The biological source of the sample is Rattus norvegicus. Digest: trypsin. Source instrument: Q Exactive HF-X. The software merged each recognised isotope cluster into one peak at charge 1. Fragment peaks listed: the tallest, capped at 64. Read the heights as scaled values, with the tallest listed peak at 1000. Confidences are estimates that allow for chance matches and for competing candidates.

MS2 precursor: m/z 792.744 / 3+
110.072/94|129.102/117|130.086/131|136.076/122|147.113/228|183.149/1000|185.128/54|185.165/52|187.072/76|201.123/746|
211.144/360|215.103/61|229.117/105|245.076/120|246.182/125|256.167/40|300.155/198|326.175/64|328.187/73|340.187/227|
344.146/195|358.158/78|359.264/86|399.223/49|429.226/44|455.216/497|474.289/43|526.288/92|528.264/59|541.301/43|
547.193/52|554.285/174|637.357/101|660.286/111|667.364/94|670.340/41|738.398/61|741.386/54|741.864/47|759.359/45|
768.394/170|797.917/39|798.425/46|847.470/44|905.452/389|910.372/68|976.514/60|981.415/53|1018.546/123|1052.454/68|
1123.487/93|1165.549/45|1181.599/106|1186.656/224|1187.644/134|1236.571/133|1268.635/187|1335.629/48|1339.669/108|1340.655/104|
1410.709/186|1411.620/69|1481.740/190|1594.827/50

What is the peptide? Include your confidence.
DLPIEDVLAAASYLHMYDIVK
Chance of being right: 99%

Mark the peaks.
m/z 110.07: imm H
m/z 129.10: y1-H2O
m/z 130.09: y1-NH3
m/z 136.08: imm Y
m/z 147.11: y1
m/z 183.15: internal LP-CO
m/z 185.13: internal LA
m/z 201.12: a2
m/z 211.14: internal LP
m/z 215.10: internal DV
m/z 229.12: b2
m/z 245.08: internal ED
m/z 246.18: y2
m/z 256.17: internal LAA
m/z 326.18: b3
m/z 328.19: internal DVL
m/z 340.19: internal PIE
m/z 344.15: internal EDV
m/z 358.16: internal IED
m/z 359.26: y3
m/z 399.22: internal DVLA
m/z 455.22: internal PIED
m/z 474.29: y4
m/z 547.19: internal HMYD
m/z 554.29: internal PIEDV
m/z 637.36: y5
m/z 667.36: internal PIEDVL
m/z 670.34: y11 2+
m/z 741.39: y13 2+
m/z 768.39: y6
m/z 797.92: y14 2+
m/z 798.43: y14 2+ isotope
m/z 905.45: y7
m/z 1018.55: y8
m/z 1181.60: y9
m/z 1268.64: y10
m/z 1339.67: y11
m/z 1340.66: b13-H2O
m/z 1410.71: y12
m/z 1481.74: y13
m/z 1594.83: y14

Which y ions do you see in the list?
y1, y2, y3, y4, y5, y6, y7, y8, y9, y10, y11, y12, y13 and y14.

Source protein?
Zinc finger and BTB domain-containing protein 18 (Zbtb18, Q9JKY3), residues 91 to 111.

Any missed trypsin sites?
No missed sites.

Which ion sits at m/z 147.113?
m/z 147.113 corresponds to y1, i.e. the last residue (K), charge 1+.